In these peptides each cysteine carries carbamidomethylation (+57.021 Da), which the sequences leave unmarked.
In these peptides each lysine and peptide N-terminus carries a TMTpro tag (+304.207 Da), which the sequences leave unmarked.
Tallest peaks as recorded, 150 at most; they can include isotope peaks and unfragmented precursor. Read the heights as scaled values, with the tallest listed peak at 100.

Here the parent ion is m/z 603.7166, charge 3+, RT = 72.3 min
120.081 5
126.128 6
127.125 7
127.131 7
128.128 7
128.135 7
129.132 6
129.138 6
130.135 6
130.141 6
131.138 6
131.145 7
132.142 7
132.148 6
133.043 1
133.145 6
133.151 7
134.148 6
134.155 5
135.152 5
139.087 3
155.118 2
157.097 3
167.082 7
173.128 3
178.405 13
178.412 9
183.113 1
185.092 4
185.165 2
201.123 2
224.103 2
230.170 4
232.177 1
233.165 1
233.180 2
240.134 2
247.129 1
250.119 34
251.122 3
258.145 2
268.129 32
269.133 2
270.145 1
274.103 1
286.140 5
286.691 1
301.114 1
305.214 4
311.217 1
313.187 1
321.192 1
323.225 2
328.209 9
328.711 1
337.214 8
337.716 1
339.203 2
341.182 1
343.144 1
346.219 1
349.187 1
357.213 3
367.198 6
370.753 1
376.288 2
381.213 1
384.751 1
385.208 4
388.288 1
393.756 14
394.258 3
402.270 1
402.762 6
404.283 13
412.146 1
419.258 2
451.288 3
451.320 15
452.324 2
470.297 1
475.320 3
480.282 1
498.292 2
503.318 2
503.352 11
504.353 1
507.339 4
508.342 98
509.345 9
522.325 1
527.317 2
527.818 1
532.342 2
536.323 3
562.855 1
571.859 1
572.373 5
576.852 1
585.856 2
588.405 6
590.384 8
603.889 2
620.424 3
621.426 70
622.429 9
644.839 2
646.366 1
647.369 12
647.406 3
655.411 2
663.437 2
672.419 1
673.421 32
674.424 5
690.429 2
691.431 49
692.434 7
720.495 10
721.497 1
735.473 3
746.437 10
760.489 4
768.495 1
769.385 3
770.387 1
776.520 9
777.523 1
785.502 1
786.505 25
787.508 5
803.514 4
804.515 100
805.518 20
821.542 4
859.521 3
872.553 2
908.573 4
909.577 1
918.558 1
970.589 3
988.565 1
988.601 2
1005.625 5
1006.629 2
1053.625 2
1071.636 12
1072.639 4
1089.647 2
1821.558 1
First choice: VVSTLPSTVLGK
Confidence in the match: secure, 99%
Competing matches: none
Mods: only the fixed ones | Molecular formula: C70[13C]14H147N15[15N]4O23 | Monoisotopic mass: 1808.1268 Da | Mass error: +0.6 ppm | Cleavages seen: 11 of 11 | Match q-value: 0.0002 | From protein: Glucocorticoid modulatory element-binding protein 2 (GMEB2, Q9UKD1) | Precursor neutral mass: 1808.128 Da | Order not fixed by the main ion series: none
Peaks accounted for:
y1 451.320
y2 508.342
y3 621.426
y3++ 311.217
y4 720.495
y5 821.542
y6 908.573
y7 1005.625
y7++ 503.318
b1 404.283
b2 503.352
b3 590.384
b4 691.431
b5 804.515
b7 988.601
b8 1089.647
y5-H2O++ 402.270
y5-NH3++ 402.762
b3-H2O 572.373
b4-H2O 673.421
b5-H2O 786.505
b7-H2O 970.589
b8-H2O 1071.636
a1 376.288
a4 663.437
a5 776.520
internal PS-CO 157.097
internal PS-H2O 167.082
internal TV-CO 173.128
internal TV-H2O 183.113
internal PS 185.092
internal TV 201.123
internal PST-H2O 268.129
internal PST 286.140
internal PSTV 385.208
internal PSTVL 498.292
cleaved tag 305.214
tag reporter 126.128
tag reporter 127.125
tag reporter 127.131
tag reporter 128.128
tag reporter 128.135
tag reporter 129.132
tag reporter 129.138
tag reporter 130.135
tag reporter 130.141
tag reporter 131.138
tag reporter 131.145
tag reporter 132.142
tag reporter 132.148
tag reporter 133.145
tag reporter 133.151
tag reporter 134.148
tag reporter 134.155
tag reporter 135.152
internal PST-H2O 13C 269.133
y1 13C 452.324
b2 13C 504.353
y2 13C 509.345
y3 13C 622.429
b4-H2O 13C 674.424
b4 13C 692.434
y4 13C 721.497
a5 13C 777.523
b5-H2O 13C 787.508
b5 13C 805.518
y6 13C 909.577
y7 13C 1006.629
b8-H2O 13C 1072.639

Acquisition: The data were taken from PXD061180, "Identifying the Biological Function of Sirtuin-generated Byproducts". Sample from Homo sapiens. Experimental condition: strain: HCT116; material: cell lysate; extract: soluble fraction after 48-58 °C heat gradient; multiplexed treatments: water control, O-acetyl-ADP-ribose, ADP-ribose, nicotinamide, NAD, AMP (1 mM each). Proteolysis was carried out with trypsin. Instrument and fragmentation method: Orbitrap Fusion Lumos, HCD.